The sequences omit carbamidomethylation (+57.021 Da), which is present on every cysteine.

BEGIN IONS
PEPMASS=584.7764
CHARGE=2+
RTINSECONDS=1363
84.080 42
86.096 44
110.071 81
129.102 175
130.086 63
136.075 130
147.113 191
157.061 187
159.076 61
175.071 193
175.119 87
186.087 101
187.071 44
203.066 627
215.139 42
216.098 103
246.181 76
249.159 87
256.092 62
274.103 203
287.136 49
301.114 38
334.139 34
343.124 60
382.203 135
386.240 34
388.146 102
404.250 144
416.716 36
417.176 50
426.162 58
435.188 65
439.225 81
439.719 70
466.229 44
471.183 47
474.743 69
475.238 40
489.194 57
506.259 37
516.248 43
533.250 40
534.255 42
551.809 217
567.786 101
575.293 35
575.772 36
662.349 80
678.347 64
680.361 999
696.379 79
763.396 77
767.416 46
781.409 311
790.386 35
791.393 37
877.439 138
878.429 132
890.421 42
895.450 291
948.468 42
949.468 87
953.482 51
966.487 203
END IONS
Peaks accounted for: [(84.080, "imm K-NH3"), (129.102, "y1-H2O"), (130.086, "y1-NH3"), (136.075, "imm Y"), (147.113, "y1"), (159.076, "int GT"), (175.071, "a2"), (186.087, "int AN"), (187.071, "int DA"), (203.066, "b2"), (216.098, "int NT"), (246.181, "y2"), (256.092, "b3-H2O"), (274.103, "b3"), (287.136, "int ANT"), (301.114, "int DAN"), (334.139, "int P[+15.9949]YG"), (382.203, "y7-H2O²⁺"), (386.240, "y4-H2O"), (388.146, "b4"), (404.250, "y4"), (435.188, "int TP[+15.9949]YG"), (439.225, "y8-H2O²⁺"), (439.719, "y8-NH3²⁺"), (471.183, "b5-H2O"), (474.743, "y9-H2O²⁺"), (475.238, "y9-NH3²⁺"), (489.194, "b5"), (534.255, "int P[+15.9949]YGTV"), (575.772, "p-H2O²⁺"), (662.349, "y6-H2O"), (680.361, "y6"), (763.396, "y7-H2O"), (781.409, "y7"), (877.439, "y8-H2O"), (878.429, "y8-NH3"), (895.450, "y8"), (949.468, "y9-NH3"), (966.487, "y9")]
Top candidate: SDANTP[+15.9949]YGTVK (75%)
Measured neutral mass: 1167.538 Da

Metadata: The biological source of the sample is Prevotella intermedia ATCC 25611 = DSM 20706. Conditions of this sample: strain: ATCC 25611. The protein sample was treated with trypsin for digestion. Which instrument? Orbitrap Fusion Lumos.